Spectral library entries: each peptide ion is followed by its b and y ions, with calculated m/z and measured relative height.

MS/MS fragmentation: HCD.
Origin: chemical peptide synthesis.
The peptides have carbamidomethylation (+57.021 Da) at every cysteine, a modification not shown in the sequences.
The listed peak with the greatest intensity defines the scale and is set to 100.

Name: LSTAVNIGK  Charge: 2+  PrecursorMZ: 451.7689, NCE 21
147.113 (2) y1
201.123 (54) b2
204.134 (6) y2
301.187 (4) y6²⁺
302.171 (3) b3
317.218 (3) y3
351.711 (20) y7²⁺
373.208 (3) b4
395.227 (5) y8²⁺
431.261 (13) y4
472.277 (1) b5
530.330 (29) y5
586.320 (1) b6
601.367 (35) y6
702.414 (100) y7
789.446 (52) y8

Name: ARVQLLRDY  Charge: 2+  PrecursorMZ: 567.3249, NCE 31
182.081 (9) y1
228.146 (12) b2
297.108 (17) y2
327.214 (4) b3
419.275 (36) b7²⁺
453.209 (8) y3
455.272 (12) b4
476.788 (100) b8²⁺
531.806 (6) y8²⁺
566.293 (12) y4
568.357 (23) b5
679.377 (17) y5
681.441 (23) b6
807.436 (23) y6
906.504 (41) y7

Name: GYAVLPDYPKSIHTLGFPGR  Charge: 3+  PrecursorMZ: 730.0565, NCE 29
175.119 (1) y1
221.092 (13) b2
292.129 (45) b3
329.193 (6) y3
391.198 (23) b4
504.282 (5) b5
533.283 (8) y5
606.846 (2) y11²⁺
646.367 (7) y6
655.372 (21) y12²⁺
736.904 (23) y13²⁺
747.415 (8) y7
794.418 (6) y14²⁺
842.944 (100) y15²⁺
884.474 (8) y8
899.486 (31) y16²⁺
949.020 (6) y17²⁺
984.539 (6) y18²⁺
997.558 (3) y9
1084.590 (5) y10
1212.685 (2) y11
1309.738 (7) y12

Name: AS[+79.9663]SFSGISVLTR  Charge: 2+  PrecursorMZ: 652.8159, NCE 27
175.119 (8) y1
239.043 (6) b2
276.167 (15) y2
389.251 (28) y3
488.319 (16) y4
575.351 (100) y5
688.435 (26) y6
745.457 (82) y7
832.489 (97) y8
979.557 (26) y9
1066.589 (8) y10

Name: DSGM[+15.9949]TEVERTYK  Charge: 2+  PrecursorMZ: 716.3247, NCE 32
147.113 (37) y1
203.066 (12) b2
260.088 (45) b3
310.176 (22) y2
407.123 (22) b4
411.224 (11) y3
508.171 (7) b5
513.267 (13) y8²⁺
567.325 (29) y4
586.784 (22) y9²⁺
615.295 (36) y10²⁺
637.213 (5) b6
658.811 (62) y11²⁺
696.367 (51) y5
795.436 (65) y6
924.479 (57) y7
1021.425 (6) b9
1025.526 (100) y8
1122.473 (16) b10
1285.536 (15) b11

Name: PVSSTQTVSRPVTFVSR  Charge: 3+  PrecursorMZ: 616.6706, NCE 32
175.119 (3) y1
197.128 (13) b2
284.160 (4) b3
524.799 (1) y9²⁺
574.333 (2) y10²⁺
624.857 (4) y11²⁺
688.886 (5) y12²⁺
739.410 (7) y13²⁺
782.926 (12) y14²⁺
805.457 (5) y7
826.442 (100) y15²⁺
875.976 (26) y16²⁺